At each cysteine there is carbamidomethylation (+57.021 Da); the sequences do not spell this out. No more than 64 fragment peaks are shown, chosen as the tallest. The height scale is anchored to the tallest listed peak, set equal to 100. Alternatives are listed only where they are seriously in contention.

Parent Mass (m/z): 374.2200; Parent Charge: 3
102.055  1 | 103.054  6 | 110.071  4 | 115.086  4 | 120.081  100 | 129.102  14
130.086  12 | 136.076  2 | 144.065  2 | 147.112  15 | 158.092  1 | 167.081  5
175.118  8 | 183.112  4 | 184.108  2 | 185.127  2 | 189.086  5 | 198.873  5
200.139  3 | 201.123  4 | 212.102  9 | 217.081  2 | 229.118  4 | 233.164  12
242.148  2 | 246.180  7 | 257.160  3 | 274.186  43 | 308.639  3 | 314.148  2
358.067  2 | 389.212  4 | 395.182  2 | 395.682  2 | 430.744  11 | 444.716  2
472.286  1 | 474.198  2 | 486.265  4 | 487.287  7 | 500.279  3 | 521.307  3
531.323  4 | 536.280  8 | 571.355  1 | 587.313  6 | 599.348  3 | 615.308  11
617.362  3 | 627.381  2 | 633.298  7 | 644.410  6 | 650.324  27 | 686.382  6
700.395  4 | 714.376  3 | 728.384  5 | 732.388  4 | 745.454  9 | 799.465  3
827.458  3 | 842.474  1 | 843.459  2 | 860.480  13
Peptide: FLDTLREVK (confidence 90%)
Modified residues: none | Theoretical neutral mass: 1119.6288 Da | Matched intensity: 52% | Species: Homo sapiens | Order not fixed by the main ion series: R6-E7
Ion assignments: 102.055 -> Imm-E, 120.081 -> Imm-F, 129.102 -> y1-H2O+, 130.086 -> y1-NH3+, 147.112 -> y1+, 189.086 -> DT-CO internal, 201.123 -> LD-CO internal, 217.081 -> DT internal, 229.118 -> LD internal, 233.164 -> a2+, 246.180 -> y2+, 257.160 -> y4-H2O++, 430.744 -> y7++, 486.265 -> DTLR internal, 487.287 -> y8++, 500.279 -> TLRE internal, 531.323 -> y4+, 627.381 -> y5-NH3+, 644.410 -> y5+, 745.454 -> y6+, 842.474 -> y7-H2O+, 843.459 -> y7-NH3+, 860.480 -> y7+

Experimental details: The analysed material came from Homo sapiens. Sample conditions: strain: HEK293; material: cells; extract: total proteome; method: SILAC labelling; fraction: 05. Digestion of the proteins employed trypsin. Ion dissociation was performed by HCD.